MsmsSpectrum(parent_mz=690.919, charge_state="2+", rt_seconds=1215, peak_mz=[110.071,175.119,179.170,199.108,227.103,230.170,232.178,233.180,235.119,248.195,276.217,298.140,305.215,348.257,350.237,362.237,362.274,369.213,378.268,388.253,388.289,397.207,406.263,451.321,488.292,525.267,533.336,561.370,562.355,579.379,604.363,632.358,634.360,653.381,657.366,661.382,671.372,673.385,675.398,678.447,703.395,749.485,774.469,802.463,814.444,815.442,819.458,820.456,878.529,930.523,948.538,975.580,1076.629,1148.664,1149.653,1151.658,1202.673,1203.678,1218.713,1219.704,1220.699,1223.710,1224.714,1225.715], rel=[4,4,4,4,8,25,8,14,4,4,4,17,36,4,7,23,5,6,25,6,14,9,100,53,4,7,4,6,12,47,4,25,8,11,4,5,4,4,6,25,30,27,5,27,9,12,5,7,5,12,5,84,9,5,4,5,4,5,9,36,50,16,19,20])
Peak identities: 451.321 is y1; 579.379 is y2; 678.447 is y3; 749.485 is y4; 878.529 is y5; 975.580 is y6; 488.292 is y6^2; 406.263 is b1; 632.358 is b3; 703.395 is b4; 802.463 is b5; 930.523 is b6; 561.370 is y2-H2O; 562.355 is y2-NH3; 378.268 is a1; 604.363 is a3; 675.398 is a4; 774.469 is a5; 199.108 is int PE-CO; 227.103 is int PE; 298.140 is int PEA; 397.207 is int PEAV; 525.267 is int PEAVQ; 305.215 is whole tag
Call: [TMTpro]-TPEAVQK[TMTpro]
Assignment confidence: high
Modified residues: a TMTpro tag on the N-terminus and a TMTpro tag on K7 | Formula: C49[13C]14H107N11[15N]4O18 | Calculated monoisotopic mass: 1379.8270 Da | Explained intensity: 59% | Cleavages seen: 6 of 6 | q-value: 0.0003 | Species: Homo sapiens | Measured neutral mass: 1379.823 Da | Stretches of unproven order: none

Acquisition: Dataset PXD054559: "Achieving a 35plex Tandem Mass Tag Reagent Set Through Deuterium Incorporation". The sample was taken from Homo sapiens. Sample conditions: material: cells. Proteins were subjected to digestion with trypsin. Fragmentation technique: HCD.